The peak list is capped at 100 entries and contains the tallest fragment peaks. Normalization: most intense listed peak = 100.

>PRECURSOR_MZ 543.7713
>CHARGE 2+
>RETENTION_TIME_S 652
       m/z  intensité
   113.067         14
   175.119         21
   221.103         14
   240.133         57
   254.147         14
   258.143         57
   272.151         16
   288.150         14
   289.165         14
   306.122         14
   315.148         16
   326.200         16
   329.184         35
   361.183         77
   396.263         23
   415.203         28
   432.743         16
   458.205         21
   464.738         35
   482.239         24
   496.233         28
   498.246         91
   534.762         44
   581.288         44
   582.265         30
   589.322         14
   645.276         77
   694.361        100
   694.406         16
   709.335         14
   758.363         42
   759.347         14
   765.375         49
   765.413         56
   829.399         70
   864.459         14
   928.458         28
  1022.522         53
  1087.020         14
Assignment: GTVALM[+15.9949]HGER (99%)
Formula: C44H75N15O15S | Precursor mass error: -0.7 ppm | Matched intensity: 61% | Order not fixed by the main ion series: G1-T2, G8-E9
Fragment assignments:
y1+: 175.12
y3+: 361.18
y4+: 498.25
y5+: 645.28
y6+: 758.36
y7+: 829.40
y7++: 415.20
y8+: 928.46
y8++: 464.74
b3+: 258.14
b4+: 329.18
y6-CH4SO+: 694.36
b3-H2O+: 240.13
b8-H2O+: 765.38
parent-H2O++: 534.76

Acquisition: The study checks expression of a recombinant fusion protein (MPB70 C-terminal region with the SARS-CoV-2 spike receptor-binding domain) in Mycobacterium bovis BCG. Culture filtrate and cell lysate of parental BCG and recombinant BCG 70C-RBD were separated by SDS-PAGE, and bands near 40 and 60 kDa were analysed by LC-MS/MS. The sample: organism: Mycobacterium bovis BCG; medium: Sauton medium; extract: SDS-PAGE gel band, in-gel trypsin digest. The enzyme used for digestion was trypsin. Analysis was carried out on TripleTOF 5600.